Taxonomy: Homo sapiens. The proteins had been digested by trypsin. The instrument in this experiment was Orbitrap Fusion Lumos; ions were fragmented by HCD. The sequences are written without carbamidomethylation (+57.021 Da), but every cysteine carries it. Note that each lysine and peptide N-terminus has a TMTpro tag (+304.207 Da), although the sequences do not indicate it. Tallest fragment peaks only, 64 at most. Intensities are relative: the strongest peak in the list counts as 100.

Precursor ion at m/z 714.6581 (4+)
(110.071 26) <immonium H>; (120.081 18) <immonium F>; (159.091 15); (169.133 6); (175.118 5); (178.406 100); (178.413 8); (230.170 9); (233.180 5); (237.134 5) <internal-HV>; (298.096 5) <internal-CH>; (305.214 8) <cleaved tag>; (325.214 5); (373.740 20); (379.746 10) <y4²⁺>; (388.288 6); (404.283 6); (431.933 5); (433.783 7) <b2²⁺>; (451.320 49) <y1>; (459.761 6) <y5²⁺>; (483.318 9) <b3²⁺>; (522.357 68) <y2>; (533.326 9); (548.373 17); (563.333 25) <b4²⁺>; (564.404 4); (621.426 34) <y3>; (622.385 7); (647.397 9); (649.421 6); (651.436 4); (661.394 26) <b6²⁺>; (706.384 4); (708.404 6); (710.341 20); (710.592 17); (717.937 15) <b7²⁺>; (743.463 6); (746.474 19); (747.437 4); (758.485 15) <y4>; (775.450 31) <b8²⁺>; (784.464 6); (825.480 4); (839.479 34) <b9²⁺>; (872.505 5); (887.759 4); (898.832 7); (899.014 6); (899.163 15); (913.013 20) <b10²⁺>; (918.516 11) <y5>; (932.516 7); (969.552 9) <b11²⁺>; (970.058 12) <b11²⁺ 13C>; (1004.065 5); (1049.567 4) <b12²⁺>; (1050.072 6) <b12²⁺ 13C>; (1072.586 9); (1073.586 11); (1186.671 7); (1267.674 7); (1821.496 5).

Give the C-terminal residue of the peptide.
Lysine (K)

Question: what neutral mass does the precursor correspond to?
Multiplying (m/z − 1.00728) by 4 gives a neutral mass of 2854.603 Da.

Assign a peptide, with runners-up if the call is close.
KEVCPVLDQFLCHVAK
Posterior probability: 99%
Lower-ranked matches: none

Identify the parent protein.
Serine/threonine-protein phosphatase 4 regulatory subunit 2 (PPP4R2, Q9NY27), residues 19 to 34.